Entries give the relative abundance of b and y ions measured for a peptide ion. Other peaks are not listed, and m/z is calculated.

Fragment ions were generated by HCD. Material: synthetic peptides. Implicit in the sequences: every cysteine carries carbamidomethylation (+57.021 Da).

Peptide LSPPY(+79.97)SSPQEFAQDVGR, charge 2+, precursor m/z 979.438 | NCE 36
(175.119,10) y1;(232.140,7) y2;(331.209,28) y3;(446.236,4) y4;(573.781,2) y10 2+;(574.294,6) y5;(645.331,9) y6;(792.400,13) y7
(830.854,21) y14 2+;(879.380,100) y15 2+;(921.442,10) y8;(1049.501,5) y9;(1146.554,38) y10;(1233.586,11) y11;(1320.618,15) y12;(1563.648,2) y13
(1660.700,2) y14

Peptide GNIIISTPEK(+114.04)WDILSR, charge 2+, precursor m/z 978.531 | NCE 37
(172.072,68) b2;(175.119,10) y1;(262.151,7) y2;(285.156,100) b3;(375.235,8) y3;(398.240,24) b4;(488.319,42) y4;(603.346,8) y5
(629.333,12) y9 2+;(789.425,13) y6;(1031.563,20) y7;(1160.606,6) y8;(1257.659,86) y9;(1358.706,16) y10;(1445.738,62) y11;(1558.822,38) y12
(1671.906,8) y13

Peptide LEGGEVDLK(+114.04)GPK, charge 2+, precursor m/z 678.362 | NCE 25
(243.134,38) b2;(244.166,3) y2;(300.155,7) b3;(301.187,19) y3;(357.177,3) b4;(486.219,8) b5;(500.277,2) y8 2+;(528.788,3) y9 2+
(543.325,10) y4;(557.299,56) y10 2+;(585.288,5) b6;(621.820,20) y11 2+;(656.409,11) y5;(700.315,5) b7;(771.436,35) y6;(813.399,6) b8
(870.504,37) y7;(999.547,10) y8;(1055.537,9) b9;(1056.568,14) y9;(1112.558,2) b10;(1113.590,100) y10;(1242.632,7) y11

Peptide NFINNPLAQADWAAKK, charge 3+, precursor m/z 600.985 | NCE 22
(262.119,21) b2;(375.203,9) b3;(599.833,10) y11 2+;(603.289,1) b5;(656.854,7) y12 2+;(713.875,52) y13 2+;(770.418,100) y14 2+;(789.425,1) y7
(843.952,4) y15 2+;(917.484,2) y8;(988.521,3) y9;(1198.658,1) y11

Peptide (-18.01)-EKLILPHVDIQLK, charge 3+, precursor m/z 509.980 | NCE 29
(147.113,11) y1;(240.134,44) b2;(260.197,7) y2;(353.218,39) b3;(388.255,2) y3;(407.253,16) b7 2+;(426.751,47) y7 2+;(456.787,2) b8 2+
(466.302,27) b4;(475.277,100) y8 2+;(501.340,7) y4;(514.300,6) b9 2+;(531.819,60) y9 2+;(570.842,2) b10 2+;(579.386,12) b5;(588.361,17) y10 2+
(616.366,14) y5;(634.872,3) b11 2+;(644.903,25) y11 2+;(676.439,3) b6;(715.435,19) y6;(813.498,2) b7;(852.494,6) y7;(949.547,13) y8
(1062.631,2) y9;(1140.678,1) b10;(1268.736,1) b11

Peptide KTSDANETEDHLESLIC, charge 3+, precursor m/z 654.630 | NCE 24
(179.048,100) y1;(292.133,19) y2;(432.209,1) b4;(614.757,2) b11 2+;(671.299,4) b12 2+;(735.821,10) b13 2+;(779.337,20) b14 2+;(835.879,67) b15 2+
(892.421,90) b16 2+

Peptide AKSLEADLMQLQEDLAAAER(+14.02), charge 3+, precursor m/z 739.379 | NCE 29
(189.135,10) y1;(200.139,6) b2;(318.177,8) y2;(389.214,23) y3;(400.255,5) b4;(414.727,3) b8 2+;(460.251,59) y4;(480.247,4) b9 2+
(508.754,7) y9 2+;(529.298,12) b5;(531.289,84) y5;(544.276,14) b10 2+;(565.296,5) y10 2+;(600.335,12) b6;(600.818,10) b11 2+;(629.325,7) y11 2+
(644.373,39) y6;(664.848,4) b12 2+;(715.362,16) b7;(729.369,6) b13 2+;(759.400,68) y7;(786.882,11) b14 2+;(828.446,33) b8;(843.424,3) b15 2+
(844.420,1) y15 2+;(888.442,100) y8;(959.487,34) b9;(1016.501,66) y9;(1087.545,50) b10;(1129.585,30) y10;(1200.629,22) b11;(1257.643,7) y11
(1328.688,4) b12

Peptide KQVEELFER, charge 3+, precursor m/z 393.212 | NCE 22
(175.119,11) y1;(226.119,13) y3 2+;(243.140,2) b4 2+;(257.161,3) b2;(282.661,7) y4 2+;(304.162,27) y2;(307.661,2) b5 2+;(356.229,11) b3
(451.230,100) y3;(485.272,14) b4;(564.314,23) y4;(614.314,64) b5;(693.357,6) y5;(727.398,14) b6

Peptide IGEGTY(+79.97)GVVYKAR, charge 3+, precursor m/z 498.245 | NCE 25
(171.113,10) b2;(175.119,1) y1;(246.156,2) y2;(269.161,2) y4 2+;(300.155,4) b3;(318.695,3) y5 2+;(374.251,4) y3;(396.740,1) y7 2+
(518.255,4) y8 2+;(537.314,11) y4;(568.779,6) y9 2+;(597.289,42) y10 2+;(636.383,8) y5;(661.811,14) y11 2+;(690.321,100) y12 2+;(758.276,2) b7
(792.473,3) y7;(857.344,2) b8;(1035.502,2) y8

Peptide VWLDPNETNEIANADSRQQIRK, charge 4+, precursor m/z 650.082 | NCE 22
(286.155,57) b2;(399.239,10) b3;(429.569,1) y11 3+;(458.278,5) y7 2+;(467.264,2) y12 3+;(514.266,12) b4;(515.791,2) y8 2+;(548.292,4) y14 3+
(551.310,1) y9 2+;(581.975,5) y15 3+;(608.331,15) y10 2+;(624.989,1) y16 3+;(643.850,52) y11 2+;(695.354,84) y18 3+;(700.392,25) y12 2+;(725.362,2) b6
(733.696,41) y19 3+;(764.913,11) y13 2+;(771.391,100) y20 3+;(821.935,20) y14 2+;(833.418,11) y21 3+;(854.404,9) b7;(872.458,7) y15 2+;(955.452,3) b8
(1042.528,4) y18 2+;(1198.537,7) b10